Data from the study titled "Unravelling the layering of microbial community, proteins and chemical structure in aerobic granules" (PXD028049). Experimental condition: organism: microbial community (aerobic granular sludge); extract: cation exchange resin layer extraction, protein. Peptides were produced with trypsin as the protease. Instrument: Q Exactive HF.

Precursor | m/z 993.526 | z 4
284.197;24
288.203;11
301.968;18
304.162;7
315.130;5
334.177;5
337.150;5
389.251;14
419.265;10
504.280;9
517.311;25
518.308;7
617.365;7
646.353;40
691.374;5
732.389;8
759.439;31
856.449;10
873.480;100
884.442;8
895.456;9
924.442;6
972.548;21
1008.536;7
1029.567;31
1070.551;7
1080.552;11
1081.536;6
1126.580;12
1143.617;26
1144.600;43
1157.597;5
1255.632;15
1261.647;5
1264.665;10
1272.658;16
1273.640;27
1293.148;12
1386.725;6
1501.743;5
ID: VALYGIDYLMKDKLAQFTSLQADLEN(+0.98)GVNLEQTIR - moderate or VALYGIDYLMKDKLAQFTSLQADLENGVNLEQTIR with an M+1 precursor - very weak
Observed mass: 3970.075 Da
Marked peaks, taking the likeliest candidate:
- b3+, 284.197
- y2+, 288.203
- int. QAD, 315.130
- int. LYG, 334.177
- y3+, 389.251
- b5+, 504.280
- y4+, 517.311
- b6+, 617.365
- y5+, 646.353
- b7+, 732.389
- y6+, 759.439
- y7-NH3+, 856.449
- y7+, 873.480
- b8+, 895.456
- y8+, 972.548
- b9+, 1008.536
- y9+, 1029.567
- b19-H2O++, 1070.551
- y28+++, 1080.552
- y10-H2O+, 1126.580
- y10+, 1144.600
- y11-H2O+, 1255.632
- y11+, 1273.640
- y12+, 1386.725
- y13+, 1501.743